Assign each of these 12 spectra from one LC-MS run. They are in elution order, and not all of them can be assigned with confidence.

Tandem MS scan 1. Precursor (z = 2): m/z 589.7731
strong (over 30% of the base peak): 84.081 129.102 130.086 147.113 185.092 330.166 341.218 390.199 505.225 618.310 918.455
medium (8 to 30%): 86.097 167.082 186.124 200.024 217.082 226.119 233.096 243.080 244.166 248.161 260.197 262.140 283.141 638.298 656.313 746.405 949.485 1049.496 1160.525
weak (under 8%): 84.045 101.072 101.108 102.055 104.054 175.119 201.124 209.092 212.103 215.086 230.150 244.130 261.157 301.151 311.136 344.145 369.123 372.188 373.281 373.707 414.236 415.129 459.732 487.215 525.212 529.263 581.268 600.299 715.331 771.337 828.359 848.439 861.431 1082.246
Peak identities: 147.113 [y1 +K] | 262.140 [y2 +D] | 390.199 [y4 +GA] | 505.225 [y5 +N[Deamidated]] | 618.310 [y6 +I] | 746.405 [y7 +K] | 373.707 [y7^2+] | 861.431 [y8 +D] | 918.455 [y9 +G] | 459.732 [y9^2+] | 1049.496 [y10 +M] | 129.102 [y1-18] | 130.086 [y1-17] | 244.130 [y2-18] | 372.188 [y4-18] | 487.215 [y5-18] | 600.299 [y6-18] | 243.080 [b2-18] | 415.129 [b4-18] | 656.313 [b6-18] | 771.337 [b7-18] | 828.359 [b8-18] | 102.055 [a1] | 233.096 [a2] | 301.151 [int GDK] | 414.236 [int GDKI] | 84.045 [imm. E-18] | 84.081 [imm. K-17] | 86.097 [imm. L/I] | 101.108 [imm. K] | 104.054 [imm. M]
Candidate sequences: {"EMGDKIN[Deamidated]GADK": "99%"}
Calculated mass: 1177.5285 Da; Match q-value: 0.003

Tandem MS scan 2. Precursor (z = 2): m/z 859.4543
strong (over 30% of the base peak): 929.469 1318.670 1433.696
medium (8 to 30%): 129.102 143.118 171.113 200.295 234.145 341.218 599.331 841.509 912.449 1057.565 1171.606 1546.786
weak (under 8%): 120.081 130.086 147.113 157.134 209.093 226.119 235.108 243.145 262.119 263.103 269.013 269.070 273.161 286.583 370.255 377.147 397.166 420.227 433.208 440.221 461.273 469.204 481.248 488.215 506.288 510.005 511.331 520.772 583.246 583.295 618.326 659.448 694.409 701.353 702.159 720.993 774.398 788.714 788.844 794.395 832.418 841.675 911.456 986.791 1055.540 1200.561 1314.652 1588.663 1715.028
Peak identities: 147.113 [y1 +K] | 234.145 [y2 +S] | 461.273 [y4 +NL] | 832.418 [y7 +NQE] | 929.469 [y8 +P] | 1057.565 [y9 +K] | 1171.606 [y10 +N] | 1318.670 [y11 +F] | 1433.696 [y12 +N[Deamidated]] | 1546.786 [y13 +I] | 171.113 [b2 +VA] | 129.102 [y1-18] | 130.086 [y1-17] | 701.353 [y6-17] | 911.456 [y8-18] | 912.449 [y8-17] | 520.772 [y9-17^2+] | 143.118 [a2] | 235.108 [int N[Deamidated]F-28] | 243.145 [int NK] | 262.119 [int FN] | 263.103 [int N[Deamidated]F] | 377.147 [int N[Deamidated]FN] | 469.204 [int PNQE] | 583.246 [int PNQEN] | 120.081 [imm. F]
Candidate sequences: {"VAIN[Deamidated]FNKPNQENLSK as its M+1 isotope": "90%"}
Calculated mass: 1715.8842 Da

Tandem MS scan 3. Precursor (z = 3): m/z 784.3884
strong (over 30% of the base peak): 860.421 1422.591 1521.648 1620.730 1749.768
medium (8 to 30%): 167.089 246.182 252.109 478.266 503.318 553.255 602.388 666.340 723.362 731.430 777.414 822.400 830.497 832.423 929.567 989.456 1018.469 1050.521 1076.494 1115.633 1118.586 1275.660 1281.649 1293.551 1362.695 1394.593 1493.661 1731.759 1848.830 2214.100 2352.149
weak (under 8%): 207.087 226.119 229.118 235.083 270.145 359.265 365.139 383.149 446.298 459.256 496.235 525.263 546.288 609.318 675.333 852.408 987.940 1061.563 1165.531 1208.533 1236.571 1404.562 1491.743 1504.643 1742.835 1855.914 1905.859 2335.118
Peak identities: 246.182 [y2 +VK] | 359.265 [y3 +L] | 446.298 [y4 +S] | 503.318 [y5 +G] | 602.388 [y6 +V] | 731.430 [y7 +E] | 830.497 [y8 +V] | 929.567 [y9 +V] | 1115.633 [y11 +GE] | 1275.660 [y12 +C[Carbamidomethyl]] | 1362.695 [y13 +S] | 1491.743 [y14 +E] | 1742.835 [y16 +GH[Carbamidomethyl]] | 1855.914 [y17 +L] | 1050.521 [y19^2+ +MI] | 2214.100 [y20 +N] | 252.109 [b2 +HN] | 383.149 [b3 +M] | 496.235 [b4 +I] | 609.318 [b5 +L] | 666.340 [b6 +G] | 860.421 [b7 +H[Carbamidomethyl]] | 989.456 [b8 +E] | 1076.494 [b9 +S] | 1293.551 [b11 +C[Carbamidomethyl]G] | 1422.591 [b12 +E] | 1521.648 [b13 +V] | 1620.730 [b14 +V] | 1749.768 [b15 +E] | 1848.830 [b16 +V] | 1905.859 [b17 +G] | 235.083 [b2-17] | 365.139 [b3-18] | 1504.643 [b13-17] | 1731.759 [b15-18] | 987.940 [b18-18^2+] | 832.423 [a7] | 1394.593 [a12] | 1493.661 [a13] | 229.118 [int EV]
Candidate sequences: {"HNMILGH[Carbamidomethyl]ESC[Carbamidomethyl]GEVVEVGSLVK": "70%", "none of these": "30%"}

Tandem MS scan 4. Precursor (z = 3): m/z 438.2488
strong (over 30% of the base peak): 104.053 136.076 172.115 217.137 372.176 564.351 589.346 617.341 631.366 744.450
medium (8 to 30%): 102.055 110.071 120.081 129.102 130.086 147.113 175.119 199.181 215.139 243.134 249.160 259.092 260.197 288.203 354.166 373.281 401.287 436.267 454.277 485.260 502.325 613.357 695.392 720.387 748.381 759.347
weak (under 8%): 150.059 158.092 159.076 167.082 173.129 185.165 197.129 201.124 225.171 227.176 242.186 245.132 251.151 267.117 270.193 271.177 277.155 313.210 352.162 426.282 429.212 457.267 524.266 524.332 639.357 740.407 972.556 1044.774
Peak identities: 175.119 [y1 +R] | 288.203 [y2 +I] | 401.287 [y3 +I] | 564.351 [y4 +Y] | 695.392 [y5 +M] | 270.193 [b2 +RL] | 454.277 [b4 +PS] | 617.341 [b5 +Y] | 748.381 [b6 +M] | 158.092 [y1-17] | 271.177 [y2-17] | 436.267 [b4-18] | 426.282 [a4] | 589.346 [a5] | 720.387 [a6] | 104.053 [imm. M] | 136.076 [imm. Y]
Candidate sequences: {"RLPSYMYIIR as its M+1 isotope": "99%"}
Calculated mass: 1310.7169 Da; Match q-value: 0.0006

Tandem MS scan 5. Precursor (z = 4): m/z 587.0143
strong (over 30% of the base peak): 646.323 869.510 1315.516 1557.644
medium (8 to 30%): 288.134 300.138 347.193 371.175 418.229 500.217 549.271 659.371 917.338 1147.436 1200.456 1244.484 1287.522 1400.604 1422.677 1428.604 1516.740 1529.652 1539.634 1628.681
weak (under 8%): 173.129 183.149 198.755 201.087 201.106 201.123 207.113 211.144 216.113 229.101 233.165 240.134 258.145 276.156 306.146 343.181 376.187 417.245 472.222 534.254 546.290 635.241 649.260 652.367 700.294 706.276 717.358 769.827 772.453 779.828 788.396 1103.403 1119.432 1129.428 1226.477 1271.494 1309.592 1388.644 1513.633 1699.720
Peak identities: 276.156 [y2 +EK] | 347.193 [y3 +A] | 418.229 [y4 +A] | 549.271 [y5 +M] | 646.323 [y6 +P] | 717.358 [y7 +A] | 788.396 [y8 +A] | 306.146 [b3 +ASF] | 534.254 [b5 +ID] | 917.338 [b8 +MVD[Cation:Ca]] | 1147.436 [b10 +ET] | 1244.484 [b11 +P] | 1315.516 [b12 +A] | 1428.604 [b13 +I] | 1557.644 [b14 +E] | 1628.681 [b15 +A] | 1699.720 [b16 +A] | 258.145 [y2-18] | 201.106 [y4-17^2+] | 288.134 [b3-18] | 1129.428 [b10-18] | 1226.477 [b11-18] | 1539.634 [b14-18] | 1119.432 [a10] | 1287.522 [a12] | 1400.604 [a13] | 1529.652 [a14] | 201.087 [int EA] | 229.101 [int PM] | 240.134 [int AAP] | 300.138 [int APM] | 371.175 [int AAPM] | 376.187 [int FID] | 500.217 [int PMAAE]
Candidate sequences: {"ASFIDMVDETPAIEAAPMAAEK and a calcium ion in place of two protons (+37.947 Da), position not fixed by the fragments": "90%"}

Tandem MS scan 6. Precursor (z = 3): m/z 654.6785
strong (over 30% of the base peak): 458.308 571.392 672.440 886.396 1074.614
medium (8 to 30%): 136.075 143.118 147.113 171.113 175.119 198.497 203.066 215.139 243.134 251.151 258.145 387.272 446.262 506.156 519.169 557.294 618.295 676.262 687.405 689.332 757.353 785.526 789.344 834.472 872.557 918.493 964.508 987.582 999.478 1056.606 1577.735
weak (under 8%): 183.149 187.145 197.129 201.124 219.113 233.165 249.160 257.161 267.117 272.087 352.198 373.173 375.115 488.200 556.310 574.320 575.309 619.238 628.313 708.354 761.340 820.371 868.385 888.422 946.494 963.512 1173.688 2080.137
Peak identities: 175.119 [y1 +R] | 387.272 [y3 +LV] | 458.308 [y4 +A] | 571.392 [y5 +I] | 672.440 [y6 +T] | 785.526 [y7 +L] | 872.557 [y8 +S] | 987.582 [y9 +D] | 1074.614 [y10 +S] | 1173.688 [y11 +V] | 171.113 [b2 +AV] | 676.262 [b7] | 789.344 [b8 +L] | 888.422 [b9 +V] | 257.161 [y2-17] | 1056.606 [y10-18] | 143.118 [a2] | 187.145 [int LT-28] | 197.129 [int LT-18] | 201.124 [int SL] | 203.066 [int SD] | 215.139 [int LT]
Candidate sequences: {"AVM[Oxidation]DS[Formyl]GALVSDSLTIALVR": "80%", "none of these": "20%"}

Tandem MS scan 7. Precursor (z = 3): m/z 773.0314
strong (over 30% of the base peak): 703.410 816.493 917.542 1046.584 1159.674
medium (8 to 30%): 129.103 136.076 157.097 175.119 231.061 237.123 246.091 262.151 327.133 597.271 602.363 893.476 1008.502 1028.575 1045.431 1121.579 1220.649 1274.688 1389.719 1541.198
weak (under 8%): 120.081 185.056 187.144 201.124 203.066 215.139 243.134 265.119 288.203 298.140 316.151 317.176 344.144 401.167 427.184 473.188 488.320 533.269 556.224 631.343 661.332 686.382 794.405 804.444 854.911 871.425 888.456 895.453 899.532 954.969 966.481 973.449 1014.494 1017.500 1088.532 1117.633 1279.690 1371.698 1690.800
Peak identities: 175.119 [y1 +R] | 262.151 [y2 +S] | 533.269 [y5 +AAE] | 661.332 [y6 +Q] | 888.456 [y8 +NL] | 1017.500 [y9 +E] | 1088.532 [y10 +A] | 854.911 [y16^2+] | 954.969 [y18^2+ +TV] | 246.091 [b2 +MN] | 1045.431 [b9] | 871.425 [y8-17] | 1690.800 [y16-18] | 895.453 [y17-18^2+] | 136.076 [imm. Y]
Candidate sequences: {"MNYTVIGLDIAAENLQAAESR + a calcium ion in place of two protons (+37.947 Da) (site open)": "90%"}

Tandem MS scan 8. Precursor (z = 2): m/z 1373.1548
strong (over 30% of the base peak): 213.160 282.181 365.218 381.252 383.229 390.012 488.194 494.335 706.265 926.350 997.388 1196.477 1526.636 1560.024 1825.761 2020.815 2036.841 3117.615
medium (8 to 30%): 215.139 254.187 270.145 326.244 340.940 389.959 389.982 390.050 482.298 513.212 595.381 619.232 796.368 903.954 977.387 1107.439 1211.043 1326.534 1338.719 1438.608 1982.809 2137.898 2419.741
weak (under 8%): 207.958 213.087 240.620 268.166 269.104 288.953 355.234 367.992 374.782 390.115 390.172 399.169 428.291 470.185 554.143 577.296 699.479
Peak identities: 488.194 [y5] | 619.232 [y6 +M] | 706.265 [y7 +S] | 926.350 [y9 +GY] | 997.388 [y10 +A] | 1196.477 [y12 +AQ] | 1438.608 [y14 +LE] | 1825.761 [y17 +WNS] | 213.160 [b2 +VL] | 326.244 [b3 +I] | 494.335 [b5 +PA] | 470.185 [y5-18] | 1107.439 [y11-18] | 2020.815 [y19-17] | 282.181 [int IPA] | 383.229 [int PAIT] | 399.169 [int PDW] | 513.212 [int PDWN]
Candidate sequences: {"VLIPAITPDWNSLEAQAGYSMHSGGM": "90%"}
Calculated mass: 2744.2938 Da; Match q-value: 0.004; Peptide ends: one end was not made by the enzyme

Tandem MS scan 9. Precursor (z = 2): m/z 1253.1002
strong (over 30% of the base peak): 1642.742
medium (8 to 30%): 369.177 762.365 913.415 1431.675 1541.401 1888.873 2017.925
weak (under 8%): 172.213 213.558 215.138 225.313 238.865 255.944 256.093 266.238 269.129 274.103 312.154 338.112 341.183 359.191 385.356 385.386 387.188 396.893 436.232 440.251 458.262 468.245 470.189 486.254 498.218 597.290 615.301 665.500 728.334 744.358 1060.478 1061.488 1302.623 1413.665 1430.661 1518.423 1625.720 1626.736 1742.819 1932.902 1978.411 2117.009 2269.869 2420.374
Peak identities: 436.232 [y3 +FNR] | 728.334 [y5 +YE] | 913.415 [y7 +GQ] | 1060.478 [y8 +F] | 1430.661 [y11 +EQI] | 1642.742 [y13 +PD] | 1888.873 [y15 +FV] | 2017.925 [y16 +E] | 2117.009 [y17 +V] | 274.103 [b3 +N[Deamidated]GT] | 387.188 [b4 +L] | 486.254 [b5 +V] | 615.301 [b6 +E] | 762.365 [b7 +F] | 1413.665 [y11-17] | 1625.720 [y13-17] | 256.093 [b3-18] | 369.177 [b4-18] | 468.245 [b5-18] | 597.290 [b6-18] | 744.358 [b7-18] | 359.191 [a4] | 458.262 [a5] | 215.138 [int TL] | 312.154 [int VPD] | 470.189 [int PDEQ] | 1061.488 [y8 isotope] | 1431.675 [y11 isotope] | 1626.736 [y13-17 isotope]
Candidate sequences: {"N[Deamidated]GTLVEFVPDEQIFGQYEFNR as its M+2 isotope": "90%"}
Calculated mass: 2502.1703 Da

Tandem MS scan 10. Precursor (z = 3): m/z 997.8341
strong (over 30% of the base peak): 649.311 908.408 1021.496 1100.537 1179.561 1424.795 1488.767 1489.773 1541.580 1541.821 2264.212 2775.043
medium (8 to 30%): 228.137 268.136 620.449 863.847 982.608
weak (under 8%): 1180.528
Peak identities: 649.311 [y6] | 908.408 [y8 +MQ] | 1021.496 [y9 +I] | 1179.561 [y11 +SA] | 1488.767 [y14 +PLV] | 1489.773 [y14 isotope]
Candidate sequences: {"MKN[Deamidated]GEEPQFTLNIPLVSAIMQSVSNDK": "45%", "MKNGEEPQFTLN[Deamidated]IPLVSAIMQSVSNDK": "10%", "none of these": "45%"}

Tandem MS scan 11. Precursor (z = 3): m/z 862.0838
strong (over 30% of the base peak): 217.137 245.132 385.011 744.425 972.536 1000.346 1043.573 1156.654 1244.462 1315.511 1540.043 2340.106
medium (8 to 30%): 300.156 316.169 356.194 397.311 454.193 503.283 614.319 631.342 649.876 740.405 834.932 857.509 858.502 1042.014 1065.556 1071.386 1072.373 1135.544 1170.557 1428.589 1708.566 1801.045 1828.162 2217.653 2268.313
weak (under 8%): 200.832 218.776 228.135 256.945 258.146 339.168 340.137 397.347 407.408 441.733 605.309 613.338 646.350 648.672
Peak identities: 503.283 [y4] | 631.342 [y5 +Q] | 744.425 [y6 +I] | 857.509 [y7 +I] | 972.536 [y8 +D] | 1043.573 [y9 +A] | 1156.654 [y10 +L] | 1042.014 [y19^2+] | 2340.106 [y22 +AAD] | 1170.557 [y22^2+] | 245.132 [b2 +IM] | 316.169 [b3 +A] | 1244.462 [b12] | 1315.511 [b13 +A] | 1428.589 [b14 +I] | 258.146 [y2-18] | 614.319 [y5-17] | 217.137 [a2] | 228.135 [int NL] | 300.156 [int DAI] | 356.194 [int IQN]
Candidate sequences: {"IMAADSNDSTTDAILADIIQNLEK plus a sodium ion in place of a proton (+21.982 Da), site not determined": "90%"}

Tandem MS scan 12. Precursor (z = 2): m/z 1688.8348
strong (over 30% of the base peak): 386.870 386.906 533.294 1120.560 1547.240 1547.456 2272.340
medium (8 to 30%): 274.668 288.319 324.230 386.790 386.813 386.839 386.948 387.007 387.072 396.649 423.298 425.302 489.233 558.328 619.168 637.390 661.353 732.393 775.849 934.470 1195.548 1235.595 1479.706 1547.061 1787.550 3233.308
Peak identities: 533.294 [y5] | 661.353 [y6 +Q] | 732.393 [y7 +A] | 934.470 [y9 +MA] | 1120.560 [y11 +SV] | 1235.595 [y12 +D]
Candidate sequences: {"VDYPLIVAGTNDTNLFYMIDSVMAAQGDTLK as its M+1 isotope": "55%", "none of these": "45%"}

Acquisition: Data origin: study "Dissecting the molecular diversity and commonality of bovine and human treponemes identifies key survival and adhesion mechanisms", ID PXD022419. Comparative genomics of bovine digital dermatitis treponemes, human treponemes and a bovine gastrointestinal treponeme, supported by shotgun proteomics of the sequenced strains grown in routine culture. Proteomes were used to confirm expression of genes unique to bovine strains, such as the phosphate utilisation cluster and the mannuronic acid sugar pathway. Cell pellets lysed in SDS/DTT with heating and sonication, FASP digestion with trypsin, desalted; nanoLC on a 50 cm C18 column with a 90 min gradient; Q Exactive data-dependent top-10 HCD. Conditions of this sample: organism: Treponema phagedenis; material: cell pellet. The proteins were cleaved with trypsin. These spectra were measured on Q Exactive.